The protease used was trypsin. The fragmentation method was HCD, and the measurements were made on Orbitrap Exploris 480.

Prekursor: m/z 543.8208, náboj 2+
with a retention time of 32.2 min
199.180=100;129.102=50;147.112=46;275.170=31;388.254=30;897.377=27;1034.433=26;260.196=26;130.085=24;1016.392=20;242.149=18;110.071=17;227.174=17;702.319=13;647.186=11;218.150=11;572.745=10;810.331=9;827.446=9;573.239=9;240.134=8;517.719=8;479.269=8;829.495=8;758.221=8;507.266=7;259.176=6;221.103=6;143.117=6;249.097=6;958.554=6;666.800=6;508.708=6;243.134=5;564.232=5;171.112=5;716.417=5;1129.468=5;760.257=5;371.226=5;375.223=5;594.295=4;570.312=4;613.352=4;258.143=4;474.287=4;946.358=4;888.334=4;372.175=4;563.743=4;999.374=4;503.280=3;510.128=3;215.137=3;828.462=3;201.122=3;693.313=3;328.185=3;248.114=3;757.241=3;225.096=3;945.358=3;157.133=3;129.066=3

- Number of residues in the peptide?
  The peptide has 9 residues.

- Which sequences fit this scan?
  KEIEIVDIK - 99%

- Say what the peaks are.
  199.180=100 [none];129.102=50 [y1-H2O];147.112=46 [y1];275.170=31 [none];388.254=30 [none];897.377=27 [none];1034.433=26 [none];260.196=26 [y2];130.085=24 [y1-NH3];1016.392=20 [none];242.149=18 [none];110.071=17 [none];227.174=17 [none];702.319=13 [none];647.186=11 [none];218.150=11 [none];572.745=10 [none];810.331=9 [none];827.446=9 [b7];573.239=9 [none];240.134=8 [b2-H2O];517.719=8 [none];479.269=8 [none];829.495=8 [y7];758.221=8 [none];507.266=7 [none];259.176=6 [none];221.103=6 [none];143.117=6 [none];249.097=6 [none];958.554=6 [none];666.800=6 [none];508.708=6 [none];243.134=5 [none];564.232=5 [none];171.112=5 [none];716.417=5 [y6];1129.468=5 [none];760.257=5 [none];371.226=5 [b3];375.223=5 [y3];594.295=4 [none];570.312=4 [none];613.352=4 [b5];258.143=4 [b2];474.287=4 [y4];946.358=4 [none];888.334=4 [none];372.175=4 [int EIE];563.743=4 [none];999.374=4 [none];503.280=3 [none];510.128=3 [none];215.137=3 [none];828.462=3 [none];201.122=3 [none];693.313=3 [none];328.185=3 [int IVD];248.114=3 [none];757.241=3 [none];225.096=3 [none];945.358=3 [none];157.133=3 [none];129.066=3 [none]